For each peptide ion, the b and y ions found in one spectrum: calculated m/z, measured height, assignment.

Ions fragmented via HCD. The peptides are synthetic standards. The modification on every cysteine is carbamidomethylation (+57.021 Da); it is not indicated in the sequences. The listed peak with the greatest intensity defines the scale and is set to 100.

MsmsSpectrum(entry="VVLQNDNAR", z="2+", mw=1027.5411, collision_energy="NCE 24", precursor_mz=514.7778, mz=[929.480,830.411,717.327,669.357,589.269,475.226,465.244,440.287,415.709,360.199,359.167,312.228,199.144,175.119], intensity=[8,100,49,4,49,9,13,3,82,7,8,11,60,5], annotation=["y8","y7","y6","b6","y5","y4","y8 2+","b4","y7 2+","y3","y6 2+","b3","b2","y1"])

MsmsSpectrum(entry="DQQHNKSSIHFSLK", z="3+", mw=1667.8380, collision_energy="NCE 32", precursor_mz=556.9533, mz=[1160.642,1046.599,1038.496,918.504,838.380,831.472,761.873,751.348,744.440,713.383,661.815,649.354,631.356,623.253,588.281,580.825,519.752,509.210,494.297,463.210,459.756,419.694,416.240,372.724,347.229,316.182,260.197,244.093,147.113], intensity=[8,8,12,22,18,32,16,14,8,18,19,43,57,17,40,16,9,13,57,8,10,9,8,11,32,40,16,59,100], annotation=["y10","y9","b9","y8","b7","y7","b13 2+","b6","y6","y12 2+","b11 2+","y11 2+","y5","b5","b10 2+","y10 2+","b9 2+","b4","y4","b8 2+","y8 2+","b7 2+","y7 2+","y6 2+","y3","y5 2+","y2","b2","y1"])

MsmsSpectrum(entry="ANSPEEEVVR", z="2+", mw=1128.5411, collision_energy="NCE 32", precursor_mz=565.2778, mz=[1058.511,944.468,857.436,760.384,631.341,502.298,472.738,429.222,373.256,274.187,273.119,186.087,175.119], intensity=[1,40,100,36,37,17,23,83,9,6,15,39,10], annotation=["y9","y8","y7","y6","y5","y4","y8 2+","y7 2+","y3","y2","b3","b2","y1"])

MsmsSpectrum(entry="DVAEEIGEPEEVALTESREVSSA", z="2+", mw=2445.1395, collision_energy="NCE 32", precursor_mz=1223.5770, mz=[1603.781,1377.686,1248.643,1149.575,1078.537,965.453,864.406,843.373,802.394,735.363,714.330,657.309,648.331,544.225,415.182,286.140,215.103], intensity=[40,9,15,73,35,62,32,19,10,41,21,22,8,100,68,49,43], annotation=["y15","y13","y12","y11","y10","y9","y8","b8","y15 2+","y7","b7","b6","y6","b5","b4","b3","b2"])

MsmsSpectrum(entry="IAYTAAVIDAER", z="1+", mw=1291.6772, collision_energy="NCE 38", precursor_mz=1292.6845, mz=[1179.600,1108.563,945.500,844.452,773.415,702.378,690.382,603.310,591.314,520.277,490.226,449.239,375.199,348.192,304.162,185.128,175.119], intensity=[1,1,2,4,3,3,5,5,14,11,9,9,100,8,7,10,62], annotation=["y11","y10","y9","y8","y7","y6","b7","y5","b6","b5","y4","b4","y3","b3","y2","b2","y1"])